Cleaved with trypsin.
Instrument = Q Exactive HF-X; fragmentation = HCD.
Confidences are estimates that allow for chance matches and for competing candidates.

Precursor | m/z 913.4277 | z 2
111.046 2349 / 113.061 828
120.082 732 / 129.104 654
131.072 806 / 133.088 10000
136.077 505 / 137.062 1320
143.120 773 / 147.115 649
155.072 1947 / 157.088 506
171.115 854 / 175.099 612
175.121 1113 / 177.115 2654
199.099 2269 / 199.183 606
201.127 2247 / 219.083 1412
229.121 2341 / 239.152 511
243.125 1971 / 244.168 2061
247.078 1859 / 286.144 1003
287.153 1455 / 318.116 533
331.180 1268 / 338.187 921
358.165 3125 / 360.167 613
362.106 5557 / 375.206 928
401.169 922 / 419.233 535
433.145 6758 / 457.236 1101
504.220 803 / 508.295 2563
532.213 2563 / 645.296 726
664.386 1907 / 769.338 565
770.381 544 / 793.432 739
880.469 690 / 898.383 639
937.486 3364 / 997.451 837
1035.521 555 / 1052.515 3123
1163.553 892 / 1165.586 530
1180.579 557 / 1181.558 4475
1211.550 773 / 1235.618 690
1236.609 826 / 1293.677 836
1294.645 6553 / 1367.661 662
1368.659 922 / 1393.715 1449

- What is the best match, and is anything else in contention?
  DMDAVLEN(deam)GSEGVGLYR - 0.99

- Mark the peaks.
  y1 (175.121), y2 (338.187), y4 (508.295), y6 (664.386), y7 (793.432), y8 (880.469), y9 (937.486), y10 (1052.515), y11 (1181.558), y12 (1294.645), y13 (1393.715), b2 (247.078), b3 (362.106), b4 (433.145), b5 (532.213), b6 (645.296), y11-18 (1163.553), a2 (219.083), a5 (504.220), AV-28 internal (143.120), AV internal (171.115), DAV internal (286.144), MDA internal (318.116), LEN(deam) internal (358.165), VLEN(deam) internal (457.236), Imm-Y (136.077)